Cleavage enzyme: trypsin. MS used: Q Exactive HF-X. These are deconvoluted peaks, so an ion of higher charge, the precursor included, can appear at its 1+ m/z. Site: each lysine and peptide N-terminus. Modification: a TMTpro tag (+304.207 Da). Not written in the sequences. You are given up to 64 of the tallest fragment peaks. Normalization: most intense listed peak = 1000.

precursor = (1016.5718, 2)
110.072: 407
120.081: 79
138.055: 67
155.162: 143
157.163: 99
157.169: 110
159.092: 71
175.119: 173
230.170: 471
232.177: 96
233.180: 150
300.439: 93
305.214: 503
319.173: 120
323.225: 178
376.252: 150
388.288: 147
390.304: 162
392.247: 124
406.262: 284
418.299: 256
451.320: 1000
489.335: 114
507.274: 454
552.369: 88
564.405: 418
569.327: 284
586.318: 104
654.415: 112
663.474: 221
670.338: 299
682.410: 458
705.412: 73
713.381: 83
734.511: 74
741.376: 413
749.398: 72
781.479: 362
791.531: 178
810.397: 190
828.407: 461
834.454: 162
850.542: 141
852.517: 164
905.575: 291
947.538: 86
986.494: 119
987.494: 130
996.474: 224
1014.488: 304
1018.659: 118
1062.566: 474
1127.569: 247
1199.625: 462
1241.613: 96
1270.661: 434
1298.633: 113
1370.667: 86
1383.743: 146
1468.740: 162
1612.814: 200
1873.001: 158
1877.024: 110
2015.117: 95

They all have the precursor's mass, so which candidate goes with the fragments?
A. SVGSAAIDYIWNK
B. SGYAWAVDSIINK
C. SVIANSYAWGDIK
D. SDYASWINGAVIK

Chosen: D (SDYASWINGAVIK).

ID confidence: almost certain, 99%
Matched peaks:
451.320,y1+
564.405,y2+
663.474,y3+
734.511,y4+
791.531,y5+
905.575,y6+
1018.659,y7+
392.247,b1+
507.274,b2+
670.338,b3+
741.376,b4+
828.407,b5+
1014.488,b6+
1127.569,b7+
1241.613,b8+
1298.633,b9+
1468.740,b11+
810.397,b5-H2O+
996.474,b6-H2O+
713.381,a4+
986.494,a6+
159.092,immonium W
305.214,intact tag
987.494,a6+ M+1